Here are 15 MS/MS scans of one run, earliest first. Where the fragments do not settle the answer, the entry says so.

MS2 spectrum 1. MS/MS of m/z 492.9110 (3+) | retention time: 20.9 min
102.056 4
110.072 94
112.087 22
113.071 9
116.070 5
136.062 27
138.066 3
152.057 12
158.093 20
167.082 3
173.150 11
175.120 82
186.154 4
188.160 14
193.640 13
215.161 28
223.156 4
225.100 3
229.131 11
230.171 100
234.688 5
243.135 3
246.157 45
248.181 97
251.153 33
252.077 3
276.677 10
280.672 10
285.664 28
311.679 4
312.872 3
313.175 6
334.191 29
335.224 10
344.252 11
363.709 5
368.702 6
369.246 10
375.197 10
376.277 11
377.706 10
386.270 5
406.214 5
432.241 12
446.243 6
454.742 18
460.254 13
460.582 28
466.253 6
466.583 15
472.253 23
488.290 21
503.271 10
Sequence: [+229.1629]-RDS[+79.9663]PSHLEAR (good) or [+229.1629]-RDSPS[+79.9663]HLEAR (speculative)
Peaks accounted for (first sequence):
102.056 4 immonium E
110.072 94 immonium H
112.087 22 immonium R-NH3
113.071 9 unknown
116.070 5 unknown
136.062 27 unknown
138.066 3 unknown
152.057 12 unknown
158.093 20 y1-NH3
167.082 3 unknown
173.150 11 unknown
175.120 82 y1
186.154 4 unknown
188.160 14 unknown
193.640 13 b1++
215.161 28 unknown
223.156 4 unknown
225.100 3 SH internal
229.131 11 y2-NH3
230.171 100 whole tag
234.688 5 unknown
243.135 3 LE internal
246.157 45 y2
248.181 97 unknown
251.153 33 b2++
252.077 3 unknown
276.677 10 unknown
280.672 10 unknown
285.664 28 b3-H3PO4++
311.679 4 unknown
312.872 3 unknown
313.175 6 y5++
334.191 29 b4-H3PO4++
335.224 10 unknown
344.252 11 unknown
363.709 5 unknown
368.702 6 unknown
369.246 10 unknown
375.197 10 y3
376.277 11 unknown
377.706 10 b5-H3PO4++
386.270 5 b1
406.214 5 unknown
432.241 12 unknown
446.243 6 b6-H3PO4++
454.742 18 unknown
460.254 13 prec-H3PO4+++
460.582 28 unknown
466.253 6 unknown
466.583 15 unknown
472.253 23 unknown
488.290 21 y4
503.271 10 unknown

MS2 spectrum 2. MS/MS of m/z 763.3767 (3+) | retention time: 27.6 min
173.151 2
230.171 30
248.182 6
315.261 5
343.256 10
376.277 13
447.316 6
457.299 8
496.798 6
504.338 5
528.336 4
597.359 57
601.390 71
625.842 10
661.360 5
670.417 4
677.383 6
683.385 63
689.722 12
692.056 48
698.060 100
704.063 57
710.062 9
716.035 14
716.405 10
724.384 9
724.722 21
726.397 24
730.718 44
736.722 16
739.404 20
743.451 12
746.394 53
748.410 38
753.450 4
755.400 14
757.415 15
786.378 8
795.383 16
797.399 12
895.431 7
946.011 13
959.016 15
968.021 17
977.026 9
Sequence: [+229.1629]-LNAS[+79.9663]PAAREEATS[+79.9663]PGAK[+229.1629] (good)
Peaks accounted for:
173.151 2 unknown
230.171 30 whole tag
248.182 6 unknown
315.261 5 a1
343.256 10 b1
376.277 13 y1
447.316 6 y2
457.299 8 b2
496.798 6 b8-H3PO4++
504.338 5 y3
528.336 4 b3
597.359 57 b4-H3PO4
601.390 71 y4
625.842 10 b10-H3PO4++
661.360 5 b11-H3PO4++
670.417 4 y5-H3PO4
677.383 6 unknown
683.385 63 unknown
689.722 12 unknown
692.056 48 unknown
698.060 100 unknown
704.063 57 unknown
710.062 9 unknown
716.035 14 unknown
716.405 10 unknown
724.384 9 unknown
724.722 21 unknown
726.397 24 unknown
730.718 44 prec-H3PO4+++
736.722 16 unknown
739.404 20 unknown
743.451 12 unknown
746.394 53 unknown
748.410 38 y13-H3PO4++
753.450 4 unknown
755.400 14 unknown
757.415 15 unknown
786.378 8 unknown
795.383 16 b13-H3PO4++
797.399 12 y13++
895.431 7 unknown
946.011 13 unknown
959.016 15 unknown
968.021 17 unknown
977.026 9 unknown

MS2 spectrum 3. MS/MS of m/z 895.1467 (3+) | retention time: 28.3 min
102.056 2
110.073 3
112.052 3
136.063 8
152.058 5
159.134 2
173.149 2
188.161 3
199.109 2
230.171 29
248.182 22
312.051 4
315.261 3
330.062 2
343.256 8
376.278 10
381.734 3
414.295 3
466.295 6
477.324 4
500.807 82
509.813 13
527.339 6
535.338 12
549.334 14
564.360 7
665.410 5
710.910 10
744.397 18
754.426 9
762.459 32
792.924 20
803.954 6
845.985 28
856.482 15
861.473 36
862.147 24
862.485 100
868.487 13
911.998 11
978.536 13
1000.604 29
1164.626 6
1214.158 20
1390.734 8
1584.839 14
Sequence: [+229.1629]-IAC[+58.0055]K[+229.1629]S[+79.9663]PPPESVDTPTSTK[+229.1629] (good)
Peaks accounted for:
102.056 2 immonium E
110.073 3 unknown
112.052 3 unknown
136.063 8 unknown
152.058 5 unknown
159.134 2 unknown
173.149 2 unknown
188.161 3 unknown
199.109 2 unknown
230.171 29 whole tag
248.182 22 unknown
312.051 4 unknown
315.261 3 a1
330.062 2 unknown
343.256 8 b1
376.278 10 y1
381.734 3 y5++
414.295 3 b2
466.295 6 unknown
477.324 4 y2
500.807 82 unknown
509.813 13 unknown
527.339 6 unknown
535.338 12 unknown
549.334 14 unknown
564.360 7 y3
665.410 5 y4
710.910 10 unknown
744.397 18 y12++
754.426 9 unknown
762.459 32 y5
792.924 20 y13++
803.954 6 unknown
845.985 28 unknown
856.482 15 unknown
861.473 36 unknown
862.147 24 unknown
862.485 100 prec-H3PO4+++
868.487 13 unknown
911.998 11 unknown
978.536 13 y7
1000.604 29 unknown
1164.626 6 unknown
1214.158 20 unknown
1390.734 8 b8
1584.839 14 y13

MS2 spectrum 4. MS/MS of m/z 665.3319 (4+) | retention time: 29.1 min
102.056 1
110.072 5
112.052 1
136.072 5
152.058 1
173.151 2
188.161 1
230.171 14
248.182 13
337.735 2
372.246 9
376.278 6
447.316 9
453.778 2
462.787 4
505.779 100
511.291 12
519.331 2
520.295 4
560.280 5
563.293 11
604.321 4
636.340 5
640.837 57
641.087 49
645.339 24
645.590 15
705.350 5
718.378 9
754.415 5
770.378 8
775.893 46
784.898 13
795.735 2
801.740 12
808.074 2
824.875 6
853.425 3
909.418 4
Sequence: [+229.1629]-SK[+229.1629]S[+79.9663]YDEGLDDYREDAK[+229.1629] (fair) or [+229.1629]-S[+79.9663]K[+229.1629]SYDEGLDDYREDAK[+229.1629] (speculative)
Peaks accounted for (first sequence):
102.056 1 immonium E
110.072 5 unknown
112.052 1 unknown
136.072 5 unknown
152.058 1 unknown
173.151 2 unknown
188.161 1 unknown
230.171 14 whole tag
248.182 13 unknown
337.735 2 b2++
372.246 9 b3-H3PO4++
376.278 6 y1
447.316 9 y2
453.778 2 b4-H3PO4++
462.787 4 unknown
505.779 100 y6++
511.291 12 b5-H3PO4++
519.331 2 unknown
520.295 4 unknown
560.280 5 b5++
563.293 11 y7++
604.321 4 b7-H3PO4++
636.340 5 unknown
640.837 57 prec-H3PO4++++
641.087 49 prec-H3PO4++++ M+1
645.339 24 unknown
645.590 15 unknown
705.350 5 unknown
718.378 9 b9-H3PO4++
754.415 5 unknown
770.378 8 y11++
775.893 46 b10-H3PO4++
784.898 13 unknown
795.735 2 unknown
801.740 12 unknown
808.074 2 unknown
824.875 6 b10++
853.425 3 unknown
909.418 4 y13++

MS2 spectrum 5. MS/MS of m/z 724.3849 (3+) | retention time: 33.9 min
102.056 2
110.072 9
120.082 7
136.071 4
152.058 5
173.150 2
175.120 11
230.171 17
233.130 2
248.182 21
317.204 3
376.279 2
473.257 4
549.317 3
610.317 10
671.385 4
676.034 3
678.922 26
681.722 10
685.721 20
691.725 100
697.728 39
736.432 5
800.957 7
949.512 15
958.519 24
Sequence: [+229.1629]-SSS[+79.9663]EDK[+229.1629]ITVHFINR (tentative) or [+229.1629]-SS[+79.9663]SEDK[+229.1629]ITVHFINR (speculative)
Peaks accounted for (first sequence):
102.056 2 immonium E
110.072 9 immonium H
120.082 7 immonium F
136.071 4 unknown
152.058 5 unknown
173.150 2 unknown
175.120 11 y1
230.171 17 whole tag
233.130 2 unknown
248.182 21 unknown
317.204 3 b1
376.279 2 unknown
473.257 4 b3-H3PO4
549.317 3 y4
610.317 10 unknown
671.385 4 unknown
676.034 3 unknown
678.922 26 y9++
681.722 10 unknown
685.721 20 unknown
691.725 100 prec-H3PO4+++
697.728 39 unknown
736.432 5 y10++
800.957 7 y11++
949.512 15 unknown
958.519 24 unknown

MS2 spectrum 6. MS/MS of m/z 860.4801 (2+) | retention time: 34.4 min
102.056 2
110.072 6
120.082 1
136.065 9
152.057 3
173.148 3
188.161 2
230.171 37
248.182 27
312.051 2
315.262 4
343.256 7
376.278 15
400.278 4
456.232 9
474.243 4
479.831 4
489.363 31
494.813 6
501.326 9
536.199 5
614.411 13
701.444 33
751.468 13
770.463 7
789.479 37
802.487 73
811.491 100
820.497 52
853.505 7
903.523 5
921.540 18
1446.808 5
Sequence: [+229.1629]-IGTLHTS[+79.9663]PDLK[+229.1629] (firm)
Peaks accounted for:
102.056 2 unknown
110.072 6 immonium H
120.082 1 unknown
136.065 9 unknown
152.057 3 unknown
173.148 3 unknown
188.161 2 unknown
230.171 37 whole tag
248.182 27 unknown
312.051 2 unknown
315.262 4 a1
343.256 7 b1
376.278 15 y1
400.278 4 b2
456.232 9 unknown
474.243 4 unknown
479.831 4 unknown
489.363 31 y2
494.813 6 unknown
501.326 9 b3
536.199 5 unknown
614.411 13 b4
701.444 33 y4
751.468 13 b5
770.463 7 y5-H3PO4
789.479 37 unknown
802.487 73 unknown
811.491 100 prec-H3PO4++
820.497 52 unknown
853.505 7 unknown
903.523 5 unknown
921.540 18 b7-H3PO4
1446.808 5 unknown

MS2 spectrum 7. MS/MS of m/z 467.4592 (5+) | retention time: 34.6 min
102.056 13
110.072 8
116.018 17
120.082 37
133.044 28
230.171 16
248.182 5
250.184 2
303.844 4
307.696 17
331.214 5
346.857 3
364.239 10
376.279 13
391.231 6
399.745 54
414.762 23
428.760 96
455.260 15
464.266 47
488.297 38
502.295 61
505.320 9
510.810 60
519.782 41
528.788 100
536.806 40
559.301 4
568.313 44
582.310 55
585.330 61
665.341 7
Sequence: [+229.1629]-IRDLEFC[+58.0055]LEEHREK[+229.1629] (good)
Peaks accounted for:
102.056 13 immonium E
110.072 8 immonium H
116.018 17 unknown
120.082 37 immonium F
133.044 28 unknown
230.171 16 whole tag
248.182 5 unknown
250.184 2 b2++
303.844 4 unknown
307.696 17 b3++
331.214 5 y3++
346.857 3 unknown
364.239 10 b4++
376.279 13 y1
391.231 6 y4-NH3++
399.745 54 y4++
414.762 23 unknown
428.760 96 b5++
455.260 15 y5-H2O++
464.266 47 y5++
488.297 38 y2-NH3
502.295 61 b6++
505.320 9 y2
510.810 60 unknown
519.782 41 y6-H2O++
528.788 100 y6++
536.806 40 unknown
559.301 4 unknown
568.313 44 unknown
582.310 55 unknown
585.330 61 y7++
665.341 7 unknown

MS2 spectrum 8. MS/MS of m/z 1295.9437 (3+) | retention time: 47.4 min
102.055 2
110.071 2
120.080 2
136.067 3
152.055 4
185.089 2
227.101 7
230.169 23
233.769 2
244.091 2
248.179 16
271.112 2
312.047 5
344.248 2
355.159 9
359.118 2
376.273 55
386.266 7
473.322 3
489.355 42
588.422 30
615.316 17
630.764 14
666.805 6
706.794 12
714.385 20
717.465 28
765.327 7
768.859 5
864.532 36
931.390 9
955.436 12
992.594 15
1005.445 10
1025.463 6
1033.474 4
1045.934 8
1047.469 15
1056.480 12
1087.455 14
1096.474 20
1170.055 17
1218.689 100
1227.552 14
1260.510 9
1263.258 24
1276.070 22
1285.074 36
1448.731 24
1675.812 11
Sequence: [+229.1629]-RC[+58.0055]SVTSMESTVSS[+79.9663]GTQTTVQDDPEQFEVIK[+229.1629] (speculative) or [+229.1629]-RC[+58.0055]SVTSMESTVS[+79.9663]SGTQTTVQDDPEQFEVIK[+229.1629] (speculative) or [+229.1629]-RC[+58.0055]SVTSMESTVSSGTQTT[+79.9663]VQDDPEQFEVIK[+229.1629] (speculative) or [+229.1629]-RC[+58.0055]SVTSMESTVSSGTQT[+79.9663]TVQDDPEQFEVIK[+229.1629] (speculative)
Peaks accounted for (first sequence):
102.055 2 immonium E
110.071 2 unknown
120.080 2 immonium F
136.067 3 unknown
152.055 4 unknown
185.089 2 unknown
227.101 7 PE internal
230.169 23 whole tag
233.769 2 unknown
244.091 2 QD internal
248.179 16 unknown
271.112 2 unknown
312.047 5 unknown
344.248 2 unknown
355.159 9 PEQ internal
359.118 2 QDD internal
376.273 55 y1
386.266 7 b1
473.322 3 unknown
489.355 42 y2
588.422 30 y3
615.316 17 unknown
630.764 14 unknown
666.805 6 unknown
706.794 12 unknown
714.385 20 unknown
717.465 28 y4
765.327 7 unknown
768.859 5 unknown
864.532 36 y5
931.390 9 unknown
955.436 12 unknown
992.594 15 y6
1005.445 10 unknown
1025.463 6 unknown
1033.474 4 unknown
1045.934 8 unknown
1047.469 15 unknown
1056.480 12 unknown
1087.455 14 unknown
1096.474 20 unknown
1170.055 17 unknown
1218.689 100 y8
1227.552 14 unknown
1260.510 9 unknown
1263.258 24 prec-H3PO4+++
1276.070 22 unknown
1285.074 36 unknown
1448.731 24 y10
1675.812 11 unknown

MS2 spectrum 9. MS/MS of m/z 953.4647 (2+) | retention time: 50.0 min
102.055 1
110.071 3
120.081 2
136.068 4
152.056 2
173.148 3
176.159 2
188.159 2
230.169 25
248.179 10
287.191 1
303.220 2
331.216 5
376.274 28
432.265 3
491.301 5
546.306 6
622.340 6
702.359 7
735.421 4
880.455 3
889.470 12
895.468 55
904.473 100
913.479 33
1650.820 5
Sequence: [+229.1629]-TTNSS[+79.9663]LEEIMDK[+229.1629] (tentative) or [+229.1629]-TTNS[+79.9663]SLEEIMDK[+229.1629] (tentative)
Peaks accounted for (first sequence):
102.055 1 immonium E
110.071 3 unknown
120.081 2 unknown
136.068 4 unknown
152.056 2 unknown
173.148 3 unknown
176.159 2 unknown
188.159 2 unknown
230.169 25 whole tag
248.179 10 unknown
287.191 1 unknown
303.220 2 a1
331.216 5 b1
376.274 28 y1
432.265 3 b2
491.301 5 y2
546.306 6 b3
622.340 6 y3
702.359 7 b5-H3PO4
735.421 4 y4
880.455 3 unknown
889.470 12 unknown
895.468 55 unknown
904.473 100 prec-H3PO4++
913.479 33 unknown
1650.820 5 unknown

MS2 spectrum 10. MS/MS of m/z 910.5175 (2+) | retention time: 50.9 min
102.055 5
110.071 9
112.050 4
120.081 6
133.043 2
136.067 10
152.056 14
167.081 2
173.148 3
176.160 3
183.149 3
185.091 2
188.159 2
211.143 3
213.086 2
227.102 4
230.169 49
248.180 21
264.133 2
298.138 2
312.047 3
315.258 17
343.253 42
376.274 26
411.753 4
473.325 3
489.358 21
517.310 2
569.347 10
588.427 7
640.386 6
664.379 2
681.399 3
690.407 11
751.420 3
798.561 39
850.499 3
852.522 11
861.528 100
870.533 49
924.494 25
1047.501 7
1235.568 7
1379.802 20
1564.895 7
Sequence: [+229.1629]-LPEASQS[+79.9663]PLVLK[+229.1629] (fair) or [+229.1629]-LPEAS[+79.9663]QSPLVLK[+229.1629] (speculative)
Peaks accounted for (first sequence):
102.055 5 immonium E
110.071 9 unknown
112.050 4 unknown
120.081 6 unknown
133.043 2 unknown
136.067 10 unknown
152.056 14 unknown
167.081 2 unknown
173.148 3 unknown
176.160 3 unknown
183.149 3 PL-CO internal
185.091 2 unknown
188.159 2 unknown
211.143 3 PL internal
213.086 2 unknown
227.102 4 PE internal
230.169 49 whole tag
248.180 21 unknown
264.133 2 unknown
298.138 2 PEA internal
312.047 3 unknown
315.258 17 a1
343.253 42 b1
376.274 26 y1
411.753 4 unknown
473.325 3 unknown
489.358 21 y2
517.310 2 unknown
569.347 10 b3
588.427 7 y3
640.386 6 b4
664.379 2 unknown
681.399 3 unknown
690.407 11 y11-H3PO4++
751.420 3 unknown
798.561 39 y5
850.499 3 unknown
852.522 11 unknown
861.528 100 prec-H3PO4++
870.533 49 unknown
924.494 25 b7-H3PO4
1047.501 7 unknown
1235.568 7 unknown
1379.802 20 y11-H3PO4
1564.895 7 unknown

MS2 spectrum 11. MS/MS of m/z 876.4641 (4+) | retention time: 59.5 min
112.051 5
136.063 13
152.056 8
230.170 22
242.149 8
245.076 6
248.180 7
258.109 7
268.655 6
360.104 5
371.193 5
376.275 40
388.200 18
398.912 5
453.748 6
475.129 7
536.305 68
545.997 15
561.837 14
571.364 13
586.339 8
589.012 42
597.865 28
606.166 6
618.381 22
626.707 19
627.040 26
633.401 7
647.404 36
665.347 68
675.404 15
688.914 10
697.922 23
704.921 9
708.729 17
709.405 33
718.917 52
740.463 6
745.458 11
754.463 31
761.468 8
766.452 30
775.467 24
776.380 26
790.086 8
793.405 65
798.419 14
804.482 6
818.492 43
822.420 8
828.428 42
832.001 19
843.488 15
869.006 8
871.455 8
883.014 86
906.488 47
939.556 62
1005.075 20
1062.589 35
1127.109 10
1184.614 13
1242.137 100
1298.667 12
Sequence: [+229.1629]-LLDK[+229.1629]EHVTLQELMDEDDILQEC[+58.0055]K[+229.1629] (good)
Peaks accounted for:
112.051 5 unknown
136.063 13 unknown
152.056 8 unknown
230.170 22 whole tag
242.149 8 LQ internal
245.076 6 DE internal
248.180 7 unknown
258.109 7 QE internal
268.655 6 unknown
360.104 5 DED internal
371.193 5 LQE internal
376.275 40 y1
388.200 18 unknown
398.912 5 b6+++
453.748 6 unknown
475.129 7 DEDD internal
536.305 68 unknown
545.997 15 b10+++
561.837 14 unknown
571.364 13 b3
586.339 8 unknown
589.012 42 b11+++
597.865 28 b6++
606.166 6 unknown
618.381 22 unknown
626.707 19 b12+++
627.040 26 b12+++ M+1
633.401 7 unknown
647.404 36 b7++
665.347 68 unknown
675.404 15 unknown
688.914 10 b8-H2O++
697.922 23 b8++
704.921 9 unknown
708.729 17 b14+++
709.405 33 unknown
718.917 52 unknown
740.463 6 unknown
745.458 11 b9-H2O++
754.463 31 b9++
761.468 8 unknown
766.452 30 unknown
775.467 24 unknown
776.380 26 y4-H2O
790.086 8 b16+++
793.405 65 unknown
798.419 14 unknown
804.482 6 unknown
818.492 43 b10++
822.420 8 unknown
828.428 42 b17+++
832.001 19 unknown
843.488 15 unknown
869.006 8 unknown
871.455 8 unknown
883.014 86 b11++
906.488 47 unknown
939.556 62 b12++
1005.075 20 b13++
1062.589 35 b14++
1127.109 10 b15++
1184.614 13 b16++
1242.137 100 b17++
1298.667 12 b18++

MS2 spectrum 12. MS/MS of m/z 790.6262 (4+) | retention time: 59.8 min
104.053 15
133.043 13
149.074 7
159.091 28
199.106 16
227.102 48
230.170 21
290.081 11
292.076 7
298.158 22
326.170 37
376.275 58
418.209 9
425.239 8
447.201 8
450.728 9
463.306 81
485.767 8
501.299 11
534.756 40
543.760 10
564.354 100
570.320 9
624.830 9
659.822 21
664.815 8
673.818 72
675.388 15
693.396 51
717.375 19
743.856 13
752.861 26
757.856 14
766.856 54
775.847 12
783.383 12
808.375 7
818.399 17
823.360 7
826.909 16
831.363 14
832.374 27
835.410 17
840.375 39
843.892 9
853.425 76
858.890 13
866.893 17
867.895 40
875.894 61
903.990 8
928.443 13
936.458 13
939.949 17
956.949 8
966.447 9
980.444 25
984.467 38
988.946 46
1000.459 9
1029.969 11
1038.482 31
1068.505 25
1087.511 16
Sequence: [+229.1629]-RDS[+79.9663]FIGTPYWM[+15.9949]APEVVMC[+58.0055]ETSK[+229.1629] (tentative) or [+229.1629]-RDSFIGT[+79.9663]PYWM[+15.9949]APEVVMC[+58.0055]ETSK[+229.1629] (tentative)
Peaks accounted for (first sequence):
104.053 15 immonium M
133.043 13 unknown
149.074 7 unknown
159.091 28 immonium W
199.106 16 TP internal
227.102 48 PE internal
230.170 21 whole tag
290.081 11 unknown
292.076 7 unknown
298.158 22 unknown
326.170 37 PEV internal
376.275 58 y1
418.209 9 unknown
425.239 8 PEVV internal
447.201 8 PYW internal
450.728 9 unknown
463.306 81 y2
485.767 8 unknown
501.299 11 b2
534.756 40 b7-H2O++
543.760 10 b7++
564.354 100 y3
570.320 9 b3-H3PO4
624.830 9 b9-H3PO4++
659.822 21 unknown
664.815 8 b9-H2O++
673.818 72 b9++
675.388 15 y4-H2O
693.396 51 y4
717.375 19 unknown
743.856 13 unknown
752.861 26 unknown
757.856 14 b10-H2O++
766.856 54 b10++
775.847 12 unknown
783.383 12 unknown
808.375 7 unknown
818.399 17 unknown
823.360 7 unknown
826.909 16 b12-H3PO4++
831.363 14 b11-H2O++
832.374 27 unknown
835.410 17 unknown
840.375 39 b11++
843.892 9 unknown
853.425 76 unknown
858.890 13 unknown
866.893 17 b12-H2O++
867.895 40 unknown
875.894 61 b12++
903.990 8 unknown
928.443 13 b5
936.458 13 unknown
939.949 17 b14-H3PO4++
956.949 8 unknown
966.447 9 unknown
980.444 25 unknown
984.467 38 unknown
988.946 46 b14++
1000.459 9 unknown
1029.969 11 b15-NH3++
1038.482 31 b15++
1068.505 25 b7-H2O
1087.511 16 unknown

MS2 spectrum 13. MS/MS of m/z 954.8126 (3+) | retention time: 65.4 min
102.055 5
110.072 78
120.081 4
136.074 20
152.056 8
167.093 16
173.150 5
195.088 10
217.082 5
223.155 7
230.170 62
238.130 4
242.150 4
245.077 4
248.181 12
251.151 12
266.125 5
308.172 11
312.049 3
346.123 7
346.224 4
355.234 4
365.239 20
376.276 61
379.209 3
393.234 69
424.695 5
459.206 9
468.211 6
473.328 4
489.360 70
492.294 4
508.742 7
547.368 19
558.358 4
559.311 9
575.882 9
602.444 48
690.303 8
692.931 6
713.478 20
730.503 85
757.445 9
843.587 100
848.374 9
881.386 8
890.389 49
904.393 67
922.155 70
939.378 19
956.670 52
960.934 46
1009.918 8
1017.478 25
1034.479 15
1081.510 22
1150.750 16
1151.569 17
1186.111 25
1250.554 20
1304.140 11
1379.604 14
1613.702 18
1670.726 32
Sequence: [+229.1629]-YPS[+79.9663]C[+58.0055]ESVTDEYAGHLIQILK[+229.1629] (tentative) or [+229.1629]-YPSC[+58.0055]ES[+79.9663]VTDEYAGHLIQILK[+229.1629] (speculative)
Peaks accounted for (first sequence):
102.055 5 immonium E
110.072 78 immonium H
120.081 4 unknown
136.074 20 immonium Y
152.056 8 unknown
167.093 16 GH-CO internal
173.150 5 unknown
195.088 10 GH internal
217.082 5 ES internal
223.155 7 HL-CO internal
230.170 62 whole tag
238.130 4 unknown
242.150 4 IQ internal
245.077 4 DE internal
248.181 12 unknown
251.151 12 HL internal
266.125 5 AGH internal
308.172 11 GHL internal
312.049 3 unknown
346.123 7 TDE internal
346.224 4 unknown
355.234 4 LIQ internal
365.239 20 a1
376.276 61 y1
379.209 3 AGHL internal
393.234 69 b1
424.695 5 unknown
459.206 9 unknown
468.211 6 unknown
473.328 4 unknown
489.360 70 y2
492.294 4 HLIQ internal
508.742 7 unknown
547.368 19 y7++
558.358 4 unknown
559.311 9 b3-H3PO4
575.882 9 y8++
602.444 48 y3
690.303 8 unknown
692.931 6 y10++
713.478 20 y4-NH3
730.503 85 y4
757.445 9 y11++
843.587 100 y5
848.374 9 unknown
881.386 8 unknown
890.389 49 unknown
904.393 67 unknown
922.155 70 prec-H3PO4+++
939.378 19 unknown
956.670 52 y6
960.934 46 unknown
1009.918 8 unknown
1017.478 25 unknown
1034.479 15 unknown
1081.510 22 unknown
1150.750 16 y8
1151.569 17 unknown
1186.111 25 unknown
1250.554 20 unknown
1304.140 11 unknown
1379.604 14 unknown
1613.702 18 unknown
1670.726 32 unknown

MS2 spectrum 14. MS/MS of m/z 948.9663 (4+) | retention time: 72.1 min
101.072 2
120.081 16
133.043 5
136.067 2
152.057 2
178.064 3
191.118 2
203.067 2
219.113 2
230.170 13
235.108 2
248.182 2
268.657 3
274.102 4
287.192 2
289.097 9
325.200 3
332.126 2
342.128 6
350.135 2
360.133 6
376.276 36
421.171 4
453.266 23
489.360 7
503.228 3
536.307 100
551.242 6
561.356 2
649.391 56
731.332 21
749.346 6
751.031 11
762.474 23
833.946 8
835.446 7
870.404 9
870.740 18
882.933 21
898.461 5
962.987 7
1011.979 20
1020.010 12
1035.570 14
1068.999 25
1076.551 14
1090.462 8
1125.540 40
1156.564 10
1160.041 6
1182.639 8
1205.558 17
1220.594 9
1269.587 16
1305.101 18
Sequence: [+229.1629]-GPS[+79.9663]PTPEDVSMK[+229.1629]EENLC[+58.0055]QAFSDALLC[+58.0055]K[+229.1629] (good)
Peaks accounted for:
101.072 2 immonium Q
120.081 16 immonium F
133.043 5 unknown
136.067 2 unknown
152.057 2 unknown
178.064 3 unknown
191.118 2 unknown
203.067 2 unknown
219.113 2 unknown
230.170 13 whole tag
235.108 2 unknown
248.182 2 unknown
268.657 3 unknown
274.102 4 SDA internal
287.192 2 b1
289.097 9 unknown
325.200 3 unknown
332.126 2 FSD-H2O internal
342.128 6 PED internal
350.135 2 FSD internal
360.133 6 unknown
376.276 36 y1
421.171 4 AFSD internal
453.266 23 b3-H3PO4
489.360 7 unknown
503.228 3 unknown
536.307 100 unknown
551.242 6 b3
561.356 2 unknown
649.391 56 unknown
731.332 21 b5-H2O
749.346 6 b5
751.031 11 unknown
762.474 23 unknown
833.946 8 b12-H3PO4++
835.446 7 unknown
870.404 9 unknown
870.740 18 unknown
882.933 21 b12++
898.461 5 b13-H3PO4++
962.987 7 b14-H3PO4++
1011.979 20 b14++
1020.010 12 b15-H3PO4++
1035.570 14 unknown
1068.999 25 b15++
1076.551 14 b16-H3PO4++
1090.462 8 b8
1125.540 40 b16++
1156.564 10 unknown
1160.041 6 unknown
1182.639 8 unknown
1205.558 17 unknown
1220.594 9 unknown
1269.587 16 unknown
1305.101 18 unknown

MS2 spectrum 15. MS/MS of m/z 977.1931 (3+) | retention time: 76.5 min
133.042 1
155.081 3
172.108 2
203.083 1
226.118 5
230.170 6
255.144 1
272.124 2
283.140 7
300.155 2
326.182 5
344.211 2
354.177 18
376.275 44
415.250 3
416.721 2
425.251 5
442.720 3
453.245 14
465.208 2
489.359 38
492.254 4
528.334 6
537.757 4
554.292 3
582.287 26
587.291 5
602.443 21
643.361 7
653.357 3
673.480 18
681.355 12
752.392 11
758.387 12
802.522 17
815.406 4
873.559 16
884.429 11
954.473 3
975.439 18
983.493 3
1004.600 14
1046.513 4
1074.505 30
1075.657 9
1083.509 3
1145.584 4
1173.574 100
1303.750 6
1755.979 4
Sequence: [+229.1629]-NAIDDGC[+58.0055]VVPGAGAVEVAMAEALIK[+229.1629] (good)
Peaks accounted for:
133.042 1 unknown
155.081 3 PG internal
172.108 2 unknown
203.083 1 AM internal
226.118 5 PGA internal
230.170 6 whole tag
255.144 1 unknown
272.124 2 AEA internal
283.140 7 PGAG internal
300.155 2 AID internal
326.182 5 unknown
344.211 2 b1
354.177 18 PGAGA internal
376.275 44 y1
415.250 3 b2
416.721 2 unknown
425.251 5 unknown
442.720 3 unknown
453.245 14 PGAGAV internal
465.208 2 unknown
489.359 38 y2
492.254 4 unknown
528.334 6 b3
537.757 4 unknown
554.292 3 unknown
582.287 26 unknown
587.291 5 unknown
602.443 21 y3
643.361 7 b4
653.357 3 unknown
673.480 18 y4
681.355 12 unknown
752.392 11 unknown
758.387 12 b5
802.522 17 y5
815.406 4 b6
873.559 16 y6
884.429 11 unknown
954.473 3 unknown
975.439 18 unknown
983.493 3 unknown
1004.600 14 y7
1046.513 4 unknown
1074.505 30 unknown
1075.657 9 unknown
1083.509 3 unknown
1145.584 4 unknown
1173.574 100 unknown
1303.750 6 y10
1755.979 4 y16

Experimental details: Biological source: Homo sapiens. The study compares two structurally related multi-kinase inhibitors, foretinib and cabozantinib, in lung cancer cells to explain their different anticancer activity. This dataset holds IMAC phosphoproteomics of H1155 cells treated with either drug or DMSO in duplicate, with all six samples combined in one TMT 6-plex pool and split into fractions. Proteolysis was carried out with trypsin. Acquisition was done on Q Exactive.